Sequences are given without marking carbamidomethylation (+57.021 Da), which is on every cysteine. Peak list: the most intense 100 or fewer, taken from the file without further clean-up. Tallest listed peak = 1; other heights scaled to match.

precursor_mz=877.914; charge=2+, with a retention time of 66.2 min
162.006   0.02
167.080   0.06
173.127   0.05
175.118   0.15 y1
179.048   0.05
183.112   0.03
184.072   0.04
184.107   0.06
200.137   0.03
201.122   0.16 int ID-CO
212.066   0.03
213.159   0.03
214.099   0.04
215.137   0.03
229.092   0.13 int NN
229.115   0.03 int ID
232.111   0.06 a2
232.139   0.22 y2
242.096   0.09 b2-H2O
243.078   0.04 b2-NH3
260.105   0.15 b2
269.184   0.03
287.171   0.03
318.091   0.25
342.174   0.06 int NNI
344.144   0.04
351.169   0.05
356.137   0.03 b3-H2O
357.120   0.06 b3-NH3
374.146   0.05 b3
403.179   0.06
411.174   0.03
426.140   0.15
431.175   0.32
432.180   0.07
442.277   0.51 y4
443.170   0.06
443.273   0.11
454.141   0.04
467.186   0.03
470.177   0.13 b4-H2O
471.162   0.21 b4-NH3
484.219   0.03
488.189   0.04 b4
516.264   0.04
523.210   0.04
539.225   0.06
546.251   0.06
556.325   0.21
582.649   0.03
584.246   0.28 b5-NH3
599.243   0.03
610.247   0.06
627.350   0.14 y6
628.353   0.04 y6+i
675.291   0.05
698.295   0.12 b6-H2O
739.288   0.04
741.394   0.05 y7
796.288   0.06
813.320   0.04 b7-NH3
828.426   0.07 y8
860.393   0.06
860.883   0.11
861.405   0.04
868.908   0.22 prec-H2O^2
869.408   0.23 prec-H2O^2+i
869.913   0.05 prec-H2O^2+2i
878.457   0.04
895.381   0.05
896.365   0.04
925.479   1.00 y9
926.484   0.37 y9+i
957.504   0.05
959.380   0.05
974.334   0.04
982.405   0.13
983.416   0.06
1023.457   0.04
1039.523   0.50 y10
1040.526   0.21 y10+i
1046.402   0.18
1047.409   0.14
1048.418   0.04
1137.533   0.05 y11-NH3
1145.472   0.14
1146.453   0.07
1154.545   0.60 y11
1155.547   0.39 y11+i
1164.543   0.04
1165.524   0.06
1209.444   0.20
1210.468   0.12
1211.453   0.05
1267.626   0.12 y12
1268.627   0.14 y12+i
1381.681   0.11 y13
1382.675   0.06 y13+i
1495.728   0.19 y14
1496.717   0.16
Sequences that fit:
1) QMNNIDNPSNANPLGR - 0.99
Mods: none
Molecular formula: C70H115N25O26S
Share of listed intensity explained: 62%
Bonds covered: 12 of 15
Precursor neutral mass: 1753.813 Da

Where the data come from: The proteins had been digested by trypsin. Recorded with HCD fragmentation (instrument: Q Exactive).